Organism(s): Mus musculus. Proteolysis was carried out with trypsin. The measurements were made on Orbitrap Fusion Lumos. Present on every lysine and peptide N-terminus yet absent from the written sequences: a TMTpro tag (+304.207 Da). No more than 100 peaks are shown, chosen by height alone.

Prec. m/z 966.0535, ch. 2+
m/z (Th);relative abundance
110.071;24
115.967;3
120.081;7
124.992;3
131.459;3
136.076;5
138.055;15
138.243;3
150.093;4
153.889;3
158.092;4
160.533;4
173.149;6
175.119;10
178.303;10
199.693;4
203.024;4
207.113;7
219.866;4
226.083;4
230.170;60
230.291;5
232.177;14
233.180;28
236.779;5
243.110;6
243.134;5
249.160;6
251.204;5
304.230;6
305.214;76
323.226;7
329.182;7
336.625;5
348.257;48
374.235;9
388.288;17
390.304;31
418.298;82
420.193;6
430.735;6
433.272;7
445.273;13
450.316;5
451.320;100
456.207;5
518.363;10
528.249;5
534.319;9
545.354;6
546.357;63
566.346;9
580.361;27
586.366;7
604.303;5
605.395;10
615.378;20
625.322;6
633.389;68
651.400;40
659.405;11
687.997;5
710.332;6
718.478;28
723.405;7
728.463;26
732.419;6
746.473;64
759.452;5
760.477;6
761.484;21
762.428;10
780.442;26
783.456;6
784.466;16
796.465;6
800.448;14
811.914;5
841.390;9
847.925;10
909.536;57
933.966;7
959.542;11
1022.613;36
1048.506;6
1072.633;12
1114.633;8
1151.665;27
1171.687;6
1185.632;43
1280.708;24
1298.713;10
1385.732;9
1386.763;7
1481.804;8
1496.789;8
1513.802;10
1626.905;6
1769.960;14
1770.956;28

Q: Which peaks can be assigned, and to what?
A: y1 (451.320), y2 (580.361), y3 (651.400), y4 (780.442), y7 (1185.632), y8 (1298.713), y10 (1513.802), b1 (418.298), b2 (546.357), b3 (633.389), b4 (746.473), b5 (909.536), b6 (1022.613), b7 (1151.665), b8 (1280.708), y4-H2O (762.428), y10-NH3 (1496.789), b3-H2O (615.378), b4-H2O (728.463), a1 (390.304), a2 (518.363), a3 (605.395), a4 (718.478), internal IE (243.134), internal QSI (329.182), imm(Y) (136.076), whole tag (305.214)

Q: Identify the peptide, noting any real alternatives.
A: LQSIYIEEAEK (99%)

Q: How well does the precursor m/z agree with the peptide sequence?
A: Theoretical m/z 966.0527; mass error +0.8 ppm.

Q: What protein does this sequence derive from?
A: Microtubule-associated tumor suppressor 1 homolog (Mtus1, Q5HZI1), residues 958 to 968.

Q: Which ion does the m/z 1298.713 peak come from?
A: Peak at m/z 1298.713, assigned y8: the last 8 residues (IYIEEAEK), charge 1+.

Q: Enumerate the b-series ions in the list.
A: b1, b2, b3, b4, b5, b6, b7 and b8.